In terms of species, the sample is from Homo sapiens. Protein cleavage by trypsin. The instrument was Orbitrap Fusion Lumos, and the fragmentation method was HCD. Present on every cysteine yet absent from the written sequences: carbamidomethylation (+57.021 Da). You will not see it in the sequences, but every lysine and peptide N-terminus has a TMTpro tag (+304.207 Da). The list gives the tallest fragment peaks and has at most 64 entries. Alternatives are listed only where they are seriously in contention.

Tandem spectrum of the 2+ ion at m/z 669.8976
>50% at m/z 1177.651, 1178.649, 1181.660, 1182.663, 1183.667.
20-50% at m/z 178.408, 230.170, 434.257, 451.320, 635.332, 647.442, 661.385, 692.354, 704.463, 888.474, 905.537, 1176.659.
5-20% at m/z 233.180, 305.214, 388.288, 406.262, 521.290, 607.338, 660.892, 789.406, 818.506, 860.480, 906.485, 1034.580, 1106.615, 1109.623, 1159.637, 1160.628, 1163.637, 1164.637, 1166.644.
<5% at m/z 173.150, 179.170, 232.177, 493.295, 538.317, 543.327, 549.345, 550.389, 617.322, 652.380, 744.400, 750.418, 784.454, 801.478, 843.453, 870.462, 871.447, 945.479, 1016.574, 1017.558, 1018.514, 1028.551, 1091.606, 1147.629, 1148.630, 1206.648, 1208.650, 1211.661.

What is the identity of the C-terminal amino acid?
Lysine, written K.

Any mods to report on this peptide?
Nope.

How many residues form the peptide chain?
7 residues long.

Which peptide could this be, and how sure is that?
1. ESNGPVK (99%)

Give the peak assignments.
y1 = 451.320, y2 = 550.389, y3 = 647.442, y4 = 704.463, y5 = 818.506, y6 = 905.537, b1 = 434.257, b2 = 521.290, b3 = 635.332, b4 = 692.354, b5 = 789.406, b6 = 888.474, y5-NH3 = 801.478, b3-H2O = 617.322, b6-H2O = 870.462, b6-NH3 = 871.447, a1 = 406.262, a2 = 493.295, a3 = 607.338, a6 = 860.480, parent-H2O++ = 660.892, parent-NH3++ = 661.385, intact tag = 305.214

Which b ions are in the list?
b1, b2, b3, b4, b5 and b6.

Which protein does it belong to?
Superoxide dismutase [Cu-Zn] (SOD1, P00441), residues 25 to 31.

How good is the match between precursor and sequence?
The error is +0.5 ppm relative to the theoretical m/z of 669.8973.